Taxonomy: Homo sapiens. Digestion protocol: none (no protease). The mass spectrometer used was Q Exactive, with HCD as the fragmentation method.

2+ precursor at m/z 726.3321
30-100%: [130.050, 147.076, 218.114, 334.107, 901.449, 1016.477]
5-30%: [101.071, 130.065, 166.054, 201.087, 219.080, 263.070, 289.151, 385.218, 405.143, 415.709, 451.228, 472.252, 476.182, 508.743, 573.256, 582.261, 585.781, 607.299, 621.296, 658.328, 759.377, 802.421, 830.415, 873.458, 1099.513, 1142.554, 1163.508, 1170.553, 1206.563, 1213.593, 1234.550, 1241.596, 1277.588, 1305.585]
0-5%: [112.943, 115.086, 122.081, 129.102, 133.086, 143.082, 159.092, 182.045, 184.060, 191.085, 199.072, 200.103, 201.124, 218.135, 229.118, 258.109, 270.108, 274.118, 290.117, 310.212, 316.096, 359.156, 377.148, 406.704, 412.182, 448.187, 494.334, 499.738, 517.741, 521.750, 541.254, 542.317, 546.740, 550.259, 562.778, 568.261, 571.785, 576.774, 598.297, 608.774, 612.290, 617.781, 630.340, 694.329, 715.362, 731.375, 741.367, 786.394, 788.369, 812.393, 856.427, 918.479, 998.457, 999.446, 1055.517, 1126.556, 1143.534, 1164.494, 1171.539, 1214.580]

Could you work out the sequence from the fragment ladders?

Precursor: m/z 726.3321; charge: 2+; neutral mass: 1450.650 Da.

y ions: C-terminus first, starting mass water plus a proton (19.018):
y1 147.076: +128.058 = Q
y2 218.114: +71.038 = A
y3 289.151: +71.037 = A
Step from the last y ion to MH+: 1162.51 = a stretch that the mass alone does not identify

Reading the b ions from the N-terminus, with a proton (1.007) as the start:
b2 229.118: +228.111 = a gap (could be D + L/I, or E + V, or M + P, in either order)
b3 385.218: +156.100 = R
b4 472.252: +87.034 = S
b5 658.328: +186.076 = W
b6 759.377: +101.049 = T
b7 830.415: +71.038 = A
b8 901.449: +71.034 = A
b9 1016.477: +115.028 = D
b10 1163.508: +147.031 = M(+15.99)
b11 1234.550: +71.042 = A
b12 1305.585: +71.035 = A
The whole peptide (MH+ - H2O) lies 128.06 above the last b ion, matching Q

These steps get as far as {228.111}RSWTAADM(+15.99)AAQ, leaving the gaps open.

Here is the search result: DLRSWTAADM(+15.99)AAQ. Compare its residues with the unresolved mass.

Gap 228.111 -> DL (228.111)
Its calculated mass is 1450.651 Da, and the precursor gives 1450.650.

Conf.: secure
Interpreted peaks:
* 147.076 = y1
* 1016.477 = b9
* 130.050 = y1-17
* 218.114 = y2
* 334.107 = internal ADM(+15.99)
* 901.449 = b8
* 830.415 = b7
* 508.743 = b9^2
* 263.070 = internal DM(+15.99)
* 405.143 = internal AADM(+15.99)
* 759.377 = b6
* 582.261 = b10^2
* 1305.585 = b12
* 1277.588 = a12
* 1163.508 = b10
* 1206.563 = a11
* 1241.596 = b12-64
* 658.328 = b5
* 201.087 = y2-17
* 385.218 = b3
* 1234.550 = b11
* 1170.553 = b11-64
* 573.256 = b10-18^2
* 873.458 = a8
* 219.080 = internal M(+15.99)A
* 802.421 = a7
* 1099.513 = b10-64
* 451.228 = b8^2
* 289.151 = y3
* 101.071 = imm. Q
* 415.709 = b7^2
* 472.252 = b4
* 290.117 = internal M(+15.99)AA
* 258.109 = internal AAD
* 741.367 = b6-18
* 201.124 = a2
* 998.457 = b9-18
* 191.085 = internal M(+15.99)A-28
* 143.082 = internal AA
* 200.103 = y2-18
* 499.738 = b9-18^2
* 406.704 = b7-18^2
* 159.092 = imm. W
* 274.118 = internal SW
* 608.774 = b11-18^2
* 115.086 = internal AA-28
* 617.781 = b11^2
* 229.118 = b2
* 359.156 = internal TAAD
* 999.446 = b9-17
* 694.329 = precursor-64^2